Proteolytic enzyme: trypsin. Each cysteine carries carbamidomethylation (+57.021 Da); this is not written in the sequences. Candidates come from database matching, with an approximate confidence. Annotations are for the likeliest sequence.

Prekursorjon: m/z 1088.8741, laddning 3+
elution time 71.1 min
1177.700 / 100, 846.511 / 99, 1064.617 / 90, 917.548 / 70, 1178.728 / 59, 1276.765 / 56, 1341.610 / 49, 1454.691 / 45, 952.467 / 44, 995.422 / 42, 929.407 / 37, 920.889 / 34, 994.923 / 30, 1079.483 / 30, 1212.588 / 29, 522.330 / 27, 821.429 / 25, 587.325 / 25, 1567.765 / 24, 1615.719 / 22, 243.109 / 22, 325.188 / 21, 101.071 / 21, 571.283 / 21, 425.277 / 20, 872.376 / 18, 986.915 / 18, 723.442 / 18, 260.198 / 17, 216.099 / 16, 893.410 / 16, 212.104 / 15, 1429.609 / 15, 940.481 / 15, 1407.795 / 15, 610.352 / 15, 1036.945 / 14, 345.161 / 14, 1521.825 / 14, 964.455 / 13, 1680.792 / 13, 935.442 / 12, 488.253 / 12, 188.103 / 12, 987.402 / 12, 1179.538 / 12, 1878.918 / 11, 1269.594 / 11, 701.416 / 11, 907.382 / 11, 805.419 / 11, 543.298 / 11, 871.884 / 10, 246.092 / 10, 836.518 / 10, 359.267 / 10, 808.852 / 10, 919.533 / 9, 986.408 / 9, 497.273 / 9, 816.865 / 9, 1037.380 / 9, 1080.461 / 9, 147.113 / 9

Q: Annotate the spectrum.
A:
mz,ion
1177.700,y(10)
846.511,y(7)
1064.617,y(9)
917.548,y(8)
1276.765,y(11)
952.467,b(8)
995.422,b(17)++ M+1
929.407,b(16)++
920.889,b(16)-NH3++
994.923,b(17)++
1212.588,b(10)
522.330,y(4)
821.429,b(7)
1615.719,b(14)
243.109,int QN
325.188,int PNI
101.071,immonium Q
571.283,b(5)
872.376,b(15)++
986.915,b(17)-NH3++ M+1
260.198,y(2)
216.099,b(2)
212.104,int PN
1407.795,y(12)
345.161,int NMV
935.442,b(8)-NH3
488.253,int PNIY
188.103,a(2)
1269.594,b(11)
246.092,int NM
359.267,y(3)
986.408,b(17)-NH3++
147.113,y(1)

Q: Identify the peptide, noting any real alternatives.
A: NTQNLLHMPYGCGEQNMVLFAPNIYVLK - 0.99

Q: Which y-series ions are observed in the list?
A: y1, y2, y3, y4, y7, y8, y9, y10, y11 and y12.